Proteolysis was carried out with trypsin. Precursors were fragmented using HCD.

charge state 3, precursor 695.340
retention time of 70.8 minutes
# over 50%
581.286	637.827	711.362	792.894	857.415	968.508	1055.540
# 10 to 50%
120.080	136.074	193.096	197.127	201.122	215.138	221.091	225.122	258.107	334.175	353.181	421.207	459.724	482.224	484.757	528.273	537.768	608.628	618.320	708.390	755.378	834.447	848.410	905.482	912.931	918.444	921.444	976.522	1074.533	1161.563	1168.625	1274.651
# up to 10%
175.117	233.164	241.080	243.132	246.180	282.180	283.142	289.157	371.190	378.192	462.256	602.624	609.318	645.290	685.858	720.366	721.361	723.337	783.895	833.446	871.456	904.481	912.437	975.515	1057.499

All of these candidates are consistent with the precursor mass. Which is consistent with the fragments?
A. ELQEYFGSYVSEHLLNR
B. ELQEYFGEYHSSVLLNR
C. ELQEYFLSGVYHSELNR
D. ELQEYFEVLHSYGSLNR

C = ELQEYFLSGVYHSELNR. How many b and y ions match? 11 for A, 11 for B, 18 for C and 10 for D.

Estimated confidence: 99%
Explained peaks: {"175.12": "y_1", "618.32": "y_5", "755.38": "y_6", "378.19": "y_6^2", "918.44": "y_7", "459.72": "y_7^2", "1074.53": "y_9", "537.77": "y_9^2", "1161.56": "y_10", "581.29": "y_10^2", "1274.65": "y_11", "637.83": "y_11^2", "711.36": "y_12^2", "792.89": "y_13^2", "857.42": "y_14^2", "921.44": "y_15^2", "243.13": "b_2", "371.19": "b_3", "1057.50": "y_9-NH3", "783.90": "y_13-H2O^2", "848.41": "y_14-H2O^2", "912.44": "y_15-H2O^2", "912.93": "y_15-NH3^2", "225.12": "b_2-H2O", "353.18": "b_3-H2O", "482.22": "b_4-H2O", "645.29": "b_5-H2O", "215.14": "a_2", "201.12": "int. LS", "258.11": "int. QE", "120.08": "imm F", "136.07": "imm Y"}